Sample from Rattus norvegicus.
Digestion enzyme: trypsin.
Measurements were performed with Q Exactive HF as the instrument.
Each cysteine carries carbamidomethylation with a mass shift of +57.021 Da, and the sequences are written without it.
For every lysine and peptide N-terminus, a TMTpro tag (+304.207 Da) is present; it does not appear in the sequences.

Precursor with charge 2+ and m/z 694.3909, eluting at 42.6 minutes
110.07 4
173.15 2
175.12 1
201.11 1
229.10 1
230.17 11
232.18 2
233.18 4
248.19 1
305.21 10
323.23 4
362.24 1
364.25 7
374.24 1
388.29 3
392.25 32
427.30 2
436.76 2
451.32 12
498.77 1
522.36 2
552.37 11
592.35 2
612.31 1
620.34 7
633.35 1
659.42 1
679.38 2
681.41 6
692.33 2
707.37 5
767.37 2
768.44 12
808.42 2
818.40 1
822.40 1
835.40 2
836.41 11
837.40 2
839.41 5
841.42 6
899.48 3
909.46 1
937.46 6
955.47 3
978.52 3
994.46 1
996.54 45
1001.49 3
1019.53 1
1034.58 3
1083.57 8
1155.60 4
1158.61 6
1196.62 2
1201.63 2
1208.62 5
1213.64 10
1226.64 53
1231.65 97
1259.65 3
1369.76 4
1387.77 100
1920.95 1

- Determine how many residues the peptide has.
  7 residues long.

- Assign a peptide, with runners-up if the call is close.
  {"SPMSETK": "confident"}

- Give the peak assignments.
  451.32  y1
552.37  y2
681.41  y3
768.44  y4
899.48  y5
996.54  y6
498.77  y6++
392.25  b1
620.34  b3
707.37  b4
836.41  b5
937.46  b6
978.52  y6-H2O
818.40  b5-H2O
364.25  a1
592.35  a3
679.38  a4
808.42  a5
909.46  a6
1387.77  p
305.21  intact tag

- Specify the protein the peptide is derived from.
  Neuroplastin (Nptn, P97546), residues 36 to 42.